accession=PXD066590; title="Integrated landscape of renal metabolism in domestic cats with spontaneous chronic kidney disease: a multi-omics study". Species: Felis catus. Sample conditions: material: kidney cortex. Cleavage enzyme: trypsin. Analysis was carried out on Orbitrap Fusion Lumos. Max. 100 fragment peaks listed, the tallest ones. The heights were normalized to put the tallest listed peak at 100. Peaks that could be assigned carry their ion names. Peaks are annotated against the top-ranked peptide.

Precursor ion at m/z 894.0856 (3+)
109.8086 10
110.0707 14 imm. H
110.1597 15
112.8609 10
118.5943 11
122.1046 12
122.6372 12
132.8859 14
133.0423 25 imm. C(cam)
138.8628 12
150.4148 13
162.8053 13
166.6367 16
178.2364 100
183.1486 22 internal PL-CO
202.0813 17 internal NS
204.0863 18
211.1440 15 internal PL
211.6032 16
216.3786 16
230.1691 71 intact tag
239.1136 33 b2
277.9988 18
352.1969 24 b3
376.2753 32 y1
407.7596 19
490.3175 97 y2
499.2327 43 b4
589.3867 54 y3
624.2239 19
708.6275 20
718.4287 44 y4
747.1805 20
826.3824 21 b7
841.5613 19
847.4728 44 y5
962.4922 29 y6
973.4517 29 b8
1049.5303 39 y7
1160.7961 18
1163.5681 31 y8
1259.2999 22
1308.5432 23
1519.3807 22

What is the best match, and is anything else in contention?
THIM[Oxidation]PTEFSSC[Carbamidomethyl]PLNSDEEVNK[TMT6plex] - confident, 99%

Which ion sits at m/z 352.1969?
The signal at m/z 352.1969 corresponds to b3, namely the first 3 residues (THI), charge 1+.

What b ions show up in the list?
b2, b3, b4, b7 and b8.